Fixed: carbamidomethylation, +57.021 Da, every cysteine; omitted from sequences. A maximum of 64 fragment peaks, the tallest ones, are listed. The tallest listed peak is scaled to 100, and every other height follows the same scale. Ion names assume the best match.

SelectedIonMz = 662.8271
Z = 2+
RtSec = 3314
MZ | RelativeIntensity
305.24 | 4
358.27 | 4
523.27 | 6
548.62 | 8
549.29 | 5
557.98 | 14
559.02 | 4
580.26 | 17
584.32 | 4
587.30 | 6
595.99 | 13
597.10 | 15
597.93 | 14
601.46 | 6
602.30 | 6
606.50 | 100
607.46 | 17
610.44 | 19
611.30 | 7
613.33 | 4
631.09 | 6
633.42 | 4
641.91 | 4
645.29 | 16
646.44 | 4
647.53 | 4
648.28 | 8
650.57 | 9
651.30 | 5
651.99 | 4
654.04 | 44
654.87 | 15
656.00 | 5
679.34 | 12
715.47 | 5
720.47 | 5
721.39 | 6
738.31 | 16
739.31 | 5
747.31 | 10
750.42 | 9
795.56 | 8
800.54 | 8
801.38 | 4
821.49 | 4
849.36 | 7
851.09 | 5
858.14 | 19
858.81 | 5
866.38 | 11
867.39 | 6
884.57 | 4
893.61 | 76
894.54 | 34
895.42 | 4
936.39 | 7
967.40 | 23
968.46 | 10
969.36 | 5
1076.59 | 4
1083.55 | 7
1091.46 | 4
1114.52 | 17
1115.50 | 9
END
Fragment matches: 305.24 = y3; 358.27 = b3; 523.27 = y5; 557.98 = y10(2+); 587.30 = b5; 606.50 = y11(2+); 610.44 = y6; 611.30 = y6 isotope; 654.04 = parent-H2O(2+); 715.47 = b6; 721.39 = y7-NH3; 738.31 = y7; 739.31 = y7 isotope; 849.36 = y8-NH3; 866.38 = y8; 867.39 = y8 isotope; 967.40 = y9; 968.46 = y9 isotope; 1091.46 = b10; 1114.52 = y10; 1115.50 = y10 isotope
Leading candidate: LPFTQQSSMASK, 90%
Chemical formula: C57H93N15O19S; Theoretical neutral mass: 1323.6493 Da; Precursor mass error: -7.3 ppm; Matched intensity: 43%; Bond coverage: 9 of 11; Protein match: Uncharacterized protein (CGI_10001863, K1PLP3); Residues: 242-253; Protein's organism: Magallana gigas; Residues whose order the peaks leave open: S8-M9, S11-K12

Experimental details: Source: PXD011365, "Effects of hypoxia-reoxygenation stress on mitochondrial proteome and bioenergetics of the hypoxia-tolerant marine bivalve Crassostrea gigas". Biological source: Magallana gigas. The sample: material: gill mitochondria; extract: phosphoprotein-enriched mitochondrial proteins. Cleaved with trypsin. Ions fragmented via CID. Expect fragment mass errors of up to 0.5 m/z.